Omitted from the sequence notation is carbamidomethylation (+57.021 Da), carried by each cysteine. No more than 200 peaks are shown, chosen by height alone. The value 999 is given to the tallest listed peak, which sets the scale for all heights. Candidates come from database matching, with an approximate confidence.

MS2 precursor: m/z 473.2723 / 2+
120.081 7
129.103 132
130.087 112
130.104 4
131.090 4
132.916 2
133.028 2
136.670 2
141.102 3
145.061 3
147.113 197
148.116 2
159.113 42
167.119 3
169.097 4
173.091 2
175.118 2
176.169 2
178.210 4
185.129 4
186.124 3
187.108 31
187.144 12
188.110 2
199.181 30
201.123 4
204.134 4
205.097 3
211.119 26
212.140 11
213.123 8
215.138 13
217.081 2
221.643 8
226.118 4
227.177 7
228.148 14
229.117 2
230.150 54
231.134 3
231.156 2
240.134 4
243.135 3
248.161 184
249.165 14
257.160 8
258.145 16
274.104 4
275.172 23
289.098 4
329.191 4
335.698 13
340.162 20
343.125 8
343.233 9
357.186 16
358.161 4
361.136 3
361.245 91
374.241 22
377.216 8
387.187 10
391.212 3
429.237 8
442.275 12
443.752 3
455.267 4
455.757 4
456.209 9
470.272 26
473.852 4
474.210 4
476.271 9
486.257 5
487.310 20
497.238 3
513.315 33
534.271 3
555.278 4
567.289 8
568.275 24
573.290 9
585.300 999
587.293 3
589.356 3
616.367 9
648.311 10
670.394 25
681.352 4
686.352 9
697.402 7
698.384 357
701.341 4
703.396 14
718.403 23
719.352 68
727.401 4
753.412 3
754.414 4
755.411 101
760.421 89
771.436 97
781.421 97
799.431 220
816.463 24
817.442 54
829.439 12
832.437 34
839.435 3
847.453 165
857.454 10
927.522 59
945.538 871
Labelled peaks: y1-H2O+ (129.103), y1-NH3+ (130.087), y1-H2O+ iso1 (130.104), y1-NH3+ iso1 (131.090), y1+ (147.113), y1+ iso1 (148.116), IT-CO internal (187.144), LD-CO internal (201.123), b2-NH3+ (211.119), IT internal (215.138), b2+ (228.148), LD internal (229.117), y2-H2O+ (230.150), y2-NH3+ (231.134), y2-H2O+ iso1 (231.156), EL internal (243.135), y2+ (248.161), y2+ iso1 (249.165), a3+ (329.191), b3-NH3+ (340.162), y3-H2O+ (343.233), b3+ (357.186), ELD internal (358.161), y3+ (361.245), b7-H2O++ (391.212), y7-NH3++ (429.237), a4+ (442.275), b4+ (470.272), y4+ (476.271), b5-H2O+ (567.289), b5-NH3+ (568.275), b5+ (585.300), y5+ (589.356), b6-NH3+ (681.352), b6+ (698.384), y6+ (718.403), a7+ (771.436), b7-H2O+ (781.421), b7+ (799.431), precursor+ (945.538)
First choice: ARELDITK, probability 99%
Monoisotopic mass: 944.5291 Da; Precursor error: +1.0 ppm; Intensity explained: 76%; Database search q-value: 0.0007; Order taken from the database: A1-R2

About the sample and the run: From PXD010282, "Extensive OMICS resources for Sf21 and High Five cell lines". The study's record names Spodoptera frugiperda and Trichoplusia ni. Experimental condition: strain: High Five; material: cells; extract: tryptic peptides, high pH reversed-phase prefractionated; method: MaxQuant Andromeda peak list, HCD FTMS. Proteins were cut into peptides with trypsin. Multiply charged fragments may be listed at their singly charged m/z, since the data were charge-deconvoluted.